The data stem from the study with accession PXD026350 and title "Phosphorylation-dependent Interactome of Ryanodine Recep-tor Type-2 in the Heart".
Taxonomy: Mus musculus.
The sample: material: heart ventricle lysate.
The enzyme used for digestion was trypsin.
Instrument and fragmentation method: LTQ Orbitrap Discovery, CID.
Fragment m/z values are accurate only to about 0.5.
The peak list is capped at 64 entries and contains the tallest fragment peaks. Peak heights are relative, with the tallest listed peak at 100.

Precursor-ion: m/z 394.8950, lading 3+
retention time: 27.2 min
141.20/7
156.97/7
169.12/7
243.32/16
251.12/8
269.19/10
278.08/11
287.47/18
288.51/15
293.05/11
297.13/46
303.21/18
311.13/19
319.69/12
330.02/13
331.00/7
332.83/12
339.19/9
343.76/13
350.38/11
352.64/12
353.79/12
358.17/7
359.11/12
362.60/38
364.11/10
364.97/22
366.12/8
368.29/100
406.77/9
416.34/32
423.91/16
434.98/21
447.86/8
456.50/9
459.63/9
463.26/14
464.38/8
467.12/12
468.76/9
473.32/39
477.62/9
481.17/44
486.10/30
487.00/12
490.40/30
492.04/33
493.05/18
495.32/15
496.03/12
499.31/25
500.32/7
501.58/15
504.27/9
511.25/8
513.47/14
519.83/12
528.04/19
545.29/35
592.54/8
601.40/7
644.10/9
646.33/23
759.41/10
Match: (cam)-KTHLTELQR (confidence 65%); or KTH(cam)LTELQR (confidence 15%); or K(cam)THLTELQR (confidence 5%)
The doubt is over which residue is modified.
Protein: 2-oxoglutarate dehydrogenase complex component E1 (Ogdh, Q60597)
Species: Mus musculus
Neutral mass: 1181.663 Da
Peak labels (best match): 545.29 is y4 | 416.34 is y3 | 499.31 is y8^2 | 646.33 is y5 | 303.21 is y2 | 319.69 is b5^2 | 269.19 is b4^2 or b2-H2O | 759.41 is y6 | 156.97 is y1-H2O